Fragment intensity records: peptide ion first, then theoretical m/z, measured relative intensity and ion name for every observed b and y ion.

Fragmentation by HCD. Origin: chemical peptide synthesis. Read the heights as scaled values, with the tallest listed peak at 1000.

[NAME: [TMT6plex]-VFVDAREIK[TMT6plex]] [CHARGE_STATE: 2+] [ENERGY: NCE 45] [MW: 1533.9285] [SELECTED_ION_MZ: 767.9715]
m/z	height	assignment
329.239	830	b1
376.276	1000	y1
423.274	260	y5(2+)
476.307	660	b2
489.360	270	y2
575.375	200	b3
618.402	260	y3
690.402	750	b4
761.440	110	b5
845.541	570	y5
917.541	80	b6
1059.636	60	y7
1206.704	110	y8

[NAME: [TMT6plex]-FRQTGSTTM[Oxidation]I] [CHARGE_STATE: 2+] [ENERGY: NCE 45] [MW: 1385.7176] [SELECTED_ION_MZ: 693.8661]
m/z	height	assignment
132.102	444	y1
279.137	333	y2
377.239	574	b1
410.237	370	b5(2+)
453.753	852	b6(2+)
504.277	1000	b7(2+)
533.340	556	b2
554.801	833	b8(2+)
661.398	111	b3
819.467	185	b5
906.500	185	b6
1007.547	315	b7
1108.595	204	b8

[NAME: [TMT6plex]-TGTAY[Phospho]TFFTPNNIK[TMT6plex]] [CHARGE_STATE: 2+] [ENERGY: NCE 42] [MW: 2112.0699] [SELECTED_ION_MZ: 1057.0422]
m/z	height	assignment
331.218	240	b1
376.276	1000	y1
388.239	190	b2
489.287	320	b3
489.360	240	y2
560.324	260	b4
603.403	170	y3
717.446	70	y4
803.354	150	b5
814.498	420	y5
904.401	120	b6
915.546	60	y6
1051.470	70	b7
1062.615	60	y7

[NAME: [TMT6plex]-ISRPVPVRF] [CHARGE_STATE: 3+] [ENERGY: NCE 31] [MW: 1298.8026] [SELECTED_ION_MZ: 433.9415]
m/z	height	assignment
166.086	90	y1
259.658	80	y4(2+)
293.697	750	b3(2+)
322.187	40	y2
342.224	20	b4(2+)
343.254	190	b1
357.719	10	y6(2+)
391.758	460	b5(2+)
421.256	40	y3
430.286	170	b2
440.284	110	b6(2+)
479.285	80	y8(2+)
489.819	330	b7(2+)
518.309	1000	y4
586.387	30	b3
617.377	70	y5
714.430	800	y6

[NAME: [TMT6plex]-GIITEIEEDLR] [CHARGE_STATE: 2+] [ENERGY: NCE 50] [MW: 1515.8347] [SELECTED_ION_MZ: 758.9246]
m/z	height	assignment
175.119	620	y1
287.192	560	b1
288.203	1000	y2
400.276	380	b2
403.230	30	y3
513.360	150	b3
532.273	20	y4
614.407	100	b4
743.450	120	b5
774.399	10	y6
856.534	10	b6

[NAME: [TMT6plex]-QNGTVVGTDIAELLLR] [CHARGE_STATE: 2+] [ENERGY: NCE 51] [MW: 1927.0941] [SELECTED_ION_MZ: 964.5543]
m/z	height	assignment
175.119	1000	y1
288.203	180	y2
358.229	570	b1
401.287	110	y3
472.272	360	b2
514.371	210	y4
529.293	380	b3
630.341	820	b4
714.451	60	y6
729.409	720	b5
827.535	190	y7
828.478	210	b6
885.499	80	b7
1101.574	330	b9

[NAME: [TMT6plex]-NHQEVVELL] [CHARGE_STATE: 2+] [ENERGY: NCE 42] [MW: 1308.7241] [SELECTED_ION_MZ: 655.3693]
m/z	height	assignment
132.102	30	y1
245.186	40	y2
344.213	70	b1
369.690	1000	b4(2+)
419.224	270	b5(2+)
468.759	20	b6(2+)
481.272	240	b2
609.331	70	b3
738.373	160	b4
837.442	60	b5
936.510	20	b6
1065.553	10	b7

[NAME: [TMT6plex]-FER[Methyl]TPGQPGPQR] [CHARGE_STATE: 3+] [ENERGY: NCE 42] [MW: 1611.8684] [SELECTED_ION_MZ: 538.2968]
m/z	height	assignment
175.119	630	y1
200.619	30	y3(2+)
229.130	60	y4(2+)
277.656	200	y5(2+)
303.178	90	y2
338.703	300	b3(2+)
377.239	670	b1
389.226	60	b4(2+)
400.230	150	y3
418.722	30	y8(2+)
457.252	310	y4
466.264	130	b6(2+)
506.281	1000	b2
530.293	610	b7(2+)
554.305	1000	y5
578.819	150	b8(2+)
607.330	510	b9(2+)
618.826	30	y11(2+)
655.856	40	b10(2+)
682.363	60	y6
719.886	100	b11(2+)
739.385	120	y7
836.437	370	y8
931.520	70	b6
937.485	90	y9
1059.578	80	b7
1213.653	20	b9

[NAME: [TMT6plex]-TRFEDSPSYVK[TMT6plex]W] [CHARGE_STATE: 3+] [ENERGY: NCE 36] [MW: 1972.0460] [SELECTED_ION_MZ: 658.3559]
m/z	height	assignment
205.097	20	y1
244.163	40	b2(2+)
331.218	40	b1
382.219	110	b4(2+)
439.732	1000	b5(2+)
483.248	160	b6(2+)
487.319	10	b2
504.789	20	y6(2+)
531.775	50	b7(2+)
562.355	510	y2
575.291	180	b8(2+)
656.822	220	b9(2+)
661.423	280	y3
706.356	110	b10(2+)
763.430	30	b4
821.925	10	y11(2+)
824.487	140	y4
878.457	230	b5
884.985	30	b11(2+)
911.519	180	y5
965.489	70	b6
1008.572	170	y6
1095.604	240	y7
1149.574	80	b8
1210.631	10	y8
1312.637	60	b9
1411.706	60	b10
1486.742	10	y10

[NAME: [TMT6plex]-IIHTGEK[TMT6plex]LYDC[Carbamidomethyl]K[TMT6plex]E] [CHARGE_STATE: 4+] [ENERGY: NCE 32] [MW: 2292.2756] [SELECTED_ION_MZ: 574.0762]
m/z	height	assignment
148.060	80	y1
297.202	790	b3(2+)
333.178	40	y3(2+)
343.254	230	b1
347.726	430	b4(2+)
376.237	110	b5(2+)
390.692	30	y4(2+)
413.260	680	b7(3+)
440.758	220	b6(2+)
450.955	790	b8(3+)
456.338	1000	b2
472.223	30	y5(2+)
505.318	530	y2
514.946	10	y8(3+)
528.765	20	y6(2+)
543.652	460	b10(3+)
567.636	100	y10(3+)
593.397	420	b3
596.995	120	b11(3+)
613.322	60	y11(3+)
619.387	110	b7(2+)
665.349	550	y3
675.929	100	b8(2+)
694.445	30	b4
707.394	400	y7(2+)
716.081	50	b12(3+)
757.461	50	b9(2+)
771.916	190	y8(2+)
780.376	680	y4
800.426	820	y9(2+)
814.974	60	b10(2+)
850.950	690	y10(2+)
880.509	10	b6
919.480	10	y11(2+)
943.439	300	y5
1056.523	80	y6

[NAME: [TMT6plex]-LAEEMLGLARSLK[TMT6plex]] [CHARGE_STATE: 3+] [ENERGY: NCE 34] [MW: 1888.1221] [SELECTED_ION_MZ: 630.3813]
m/z	height	assignment
343.254	490	b1
376.276	410	y1
414.291	170	b2
489.360	230	y2
543.334	220	b3
576.392	730	y3
609.384	830	y9(2+)
657.376	550	b10(2+)
672.377	400	b4
673.905	490	y10(2+)
738.426	210	y11(2+)
773.945	1000	y12(2+)
803.417	280	b5
973.523	300	b7